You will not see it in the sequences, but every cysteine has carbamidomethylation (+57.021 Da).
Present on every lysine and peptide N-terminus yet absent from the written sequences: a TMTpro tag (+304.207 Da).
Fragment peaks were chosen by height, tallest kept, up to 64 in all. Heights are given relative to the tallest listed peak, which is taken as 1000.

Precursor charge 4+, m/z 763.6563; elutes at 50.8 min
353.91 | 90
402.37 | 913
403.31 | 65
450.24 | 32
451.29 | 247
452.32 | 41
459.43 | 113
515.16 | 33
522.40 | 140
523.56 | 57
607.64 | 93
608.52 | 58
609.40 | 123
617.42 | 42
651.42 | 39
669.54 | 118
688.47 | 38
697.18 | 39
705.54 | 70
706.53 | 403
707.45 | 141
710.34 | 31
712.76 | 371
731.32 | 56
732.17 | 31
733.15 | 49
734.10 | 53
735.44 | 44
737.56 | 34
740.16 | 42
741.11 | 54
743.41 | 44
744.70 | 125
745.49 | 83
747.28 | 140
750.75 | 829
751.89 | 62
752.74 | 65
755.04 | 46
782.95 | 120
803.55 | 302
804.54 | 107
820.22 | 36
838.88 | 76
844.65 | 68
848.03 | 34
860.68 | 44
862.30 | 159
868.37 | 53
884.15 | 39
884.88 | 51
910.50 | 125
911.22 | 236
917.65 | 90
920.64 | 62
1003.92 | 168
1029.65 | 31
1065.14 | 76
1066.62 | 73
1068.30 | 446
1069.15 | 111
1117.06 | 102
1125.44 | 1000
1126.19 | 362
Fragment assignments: 353.91 (y4^2), 402.37 (y5^2), 451.29 (y1), 452.32 (y1+i), 459.43 (y6^2), 522.40 (y2), 523.56 (y2+i), 607.64 (b14^3), 609.40 (y3), 669.54 (b15^3), 688.47 (y4-H2O), 706.53 (y4), 707.45 (y4+i), 712.76 (b16^3), 750.75 (b17^3), 782.95 (b18^3), 803.55 (y5), 804.54 (y5+i), 910.50 (b14^2), 917.65 (y6), 1003.92 (b15^2), 1068.30 (b16^2), 1125.44 (b17^2)
Best candidate: QHQPCRPIGTPSGVWENPPSAK - 99%
Mods: only the fixed ones; Chemical formula: C122[13C]14H213N35[15N]4O38S; Error: -1.5 ppm; Matched intensity: 67%; Cleavages seen: 8 of 21; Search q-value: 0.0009; Protein: Vasculin-like protein 1 (GPBP1L1, Q9HC44); Position in protein: 169-190; Taxon: Homo sapiens; Observed mass: 3050.596 Da; Residues the ladder does not order: Q1-V14

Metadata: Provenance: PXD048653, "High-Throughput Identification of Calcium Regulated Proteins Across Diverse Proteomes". The sample was prepared from Homo sapiens. Experimental condition: strain: HEK293T; material: cell lysate, soluble fraction after heating; treatment: thermal gradient 42-62 °C (PISA); fraction: 3. Digestion was done with trypsin. Note that the data were acquired on Orbitrap Eclipse with CID fragmentation. Fragment tolerance: 0.5 m/z.